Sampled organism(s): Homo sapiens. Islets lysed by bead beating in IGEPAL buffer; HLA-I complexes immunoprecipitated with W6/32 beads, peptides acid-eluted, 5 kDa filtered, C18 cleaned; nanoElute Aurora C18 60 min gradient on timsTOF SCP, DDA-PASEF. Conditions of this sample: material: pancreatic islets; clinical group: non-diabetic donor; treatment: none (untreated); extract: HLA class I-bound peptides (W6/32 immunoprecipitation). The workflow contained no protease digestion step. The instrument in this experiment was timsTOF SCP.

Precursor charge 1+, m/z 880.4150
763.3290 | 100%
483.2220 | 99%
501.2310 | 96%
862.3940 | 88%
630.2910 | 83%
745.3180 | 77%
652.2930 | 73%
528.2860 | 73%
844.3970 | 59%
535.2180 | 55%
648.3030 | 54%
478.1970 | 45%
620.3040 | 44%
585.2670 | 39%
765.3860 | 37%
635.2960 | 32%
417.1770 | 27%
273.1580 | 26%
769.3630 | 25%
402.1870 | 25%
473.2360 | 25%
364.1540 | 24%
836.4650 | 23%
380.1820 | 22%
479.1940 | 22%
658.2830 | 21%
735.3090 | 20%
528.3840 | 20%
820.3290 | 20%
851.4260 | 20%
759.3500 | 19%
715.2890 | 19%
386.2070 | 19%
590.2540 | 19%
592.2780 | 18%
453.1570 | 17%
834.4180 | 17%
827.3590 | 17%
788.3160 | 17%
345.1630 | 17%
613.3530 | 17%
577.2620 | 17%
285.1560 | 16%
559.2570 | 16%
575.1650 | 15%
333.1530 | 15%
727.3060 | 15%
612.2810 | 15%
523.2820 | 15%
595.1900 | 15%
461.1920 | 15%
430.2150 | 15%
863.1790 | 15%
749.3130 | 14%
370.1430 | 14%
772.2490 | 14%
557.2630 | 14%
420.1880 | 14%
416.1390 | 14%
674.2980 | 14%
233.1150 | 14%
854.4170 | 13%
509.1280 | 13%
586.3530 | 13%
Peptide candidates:
1. DLGGGTFDV: 0.70
2. EVSGQFDV: 0.25
Precursor neutral mass: 879.408 Da
Interpreted peaks for the leading candidate: 233.1150 y2, 380.1820 y3, 652.2930 y7, 765.3860 y8, 501.2310 b6, 648.3030 b7, 763.3290 b8, 577.2620 y6-18, 483.2220 b6-18, 630.2910 b7-18, 745.3180 b8-18, 473.2360 a6, 620.3040 a7, 862.3940 prec-18, 285.1560 internal-LGGG, 364.1540 internal-TFD